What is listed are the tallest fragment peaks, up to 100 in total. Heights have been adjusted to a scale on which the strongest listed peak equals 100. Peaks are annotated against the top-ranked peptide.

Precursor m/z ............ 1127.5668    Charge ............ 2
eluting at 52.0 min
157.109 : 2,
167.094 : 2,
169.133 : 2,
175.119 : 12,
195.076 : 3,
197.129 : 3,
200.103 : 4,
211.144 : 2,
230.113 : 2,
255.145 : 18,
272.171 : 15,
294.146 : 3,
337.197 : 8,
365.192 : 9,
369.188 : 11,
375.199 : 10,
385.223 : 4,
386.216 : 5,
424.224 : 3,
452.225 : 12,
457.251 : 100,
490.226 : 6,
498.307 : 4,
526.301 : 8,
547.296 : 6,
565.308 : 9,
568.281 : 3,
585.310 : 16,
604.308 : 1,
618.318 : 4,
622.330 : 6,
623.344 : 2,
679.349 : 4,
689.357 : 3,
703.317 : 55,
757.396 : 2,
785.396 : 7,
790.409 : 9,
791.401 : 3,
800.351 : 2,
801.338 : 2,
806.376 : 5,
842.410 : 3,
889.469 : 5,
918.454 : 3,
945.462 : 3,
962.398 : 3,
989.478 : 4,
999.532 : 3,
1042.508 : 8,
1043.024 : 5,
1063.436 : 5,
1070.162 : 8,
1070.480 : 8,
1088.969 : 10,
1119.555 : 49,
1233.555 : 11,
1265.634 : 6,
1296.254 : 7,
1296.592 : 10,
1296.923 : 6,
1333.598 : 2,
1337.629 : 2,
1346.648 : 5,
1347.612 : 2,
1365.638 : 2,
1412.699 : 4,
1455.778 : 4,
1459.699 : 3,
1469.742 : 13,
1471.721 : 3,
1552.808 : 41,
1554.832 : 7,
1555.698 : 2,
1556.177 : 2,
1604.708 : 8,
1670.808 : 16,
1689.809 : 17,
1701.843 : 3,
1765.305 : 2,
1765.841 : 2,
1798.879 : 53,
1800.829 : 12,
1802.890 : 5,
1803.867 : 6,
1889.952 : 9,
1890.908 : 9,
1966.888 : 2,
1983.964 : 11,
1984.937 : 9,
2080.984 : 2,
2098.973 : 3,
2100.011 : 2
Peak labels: {"175.119": "y1 +R", "375.199": "y3 +AE", "490.226": "y4 +D", "618.318": "y5 +K", "689.357": "y6 +A", "790.409": "y7 +T", "889.469": "y8 +V", "1265.634": "y11 +VNY", "1412.699": "y12 +F", "1469.742": "y13 +G", "1689.809": "y15 +GY", "1802.890": "y16 +L", "1889.952": "y17 +S", "945.462": "y17²⁺", "1042.508": "y19²⁺ +GH", "365.192": "b4", "452.225": "b5 +S", "565.308": "b6 +L", "622.330": "b7 +G", "785.396": "b8 +Y", "842.410": "b9 +G", "989.478": "b10 +F", "1365.638": "b13 +VNY", "157.109": "y1-H2O", "547.296": "b6-H2O", "604.308": "b7-H2O", "337.197": "a4", "757.396": "a8"}
Suggested sequence: VAGHSLGYGFVNYVTAKDAER, 99%
Mods: none
Formula: C101H152N28O31
Precursor error: +0.5 ppm
Explained intensity: 23%
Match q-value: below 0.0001
From protein: ELAV-like protein 1 (Elavl1, P70372)
Residues: 56-76
Species: Mus musculus
Order not shown by the fragments: V1-A2, G3-H4, V11-Y13, A19-E20

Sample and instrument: The biological material was derived from Mus musculus. Recorded for this sample: material: nuclear extract; extract: GFP-trap immunoprecipitate. The peptides come from proteins digested with trypsin. For these measurements the instrument was Q Exactive HF-X and fragmentation was done by HCD.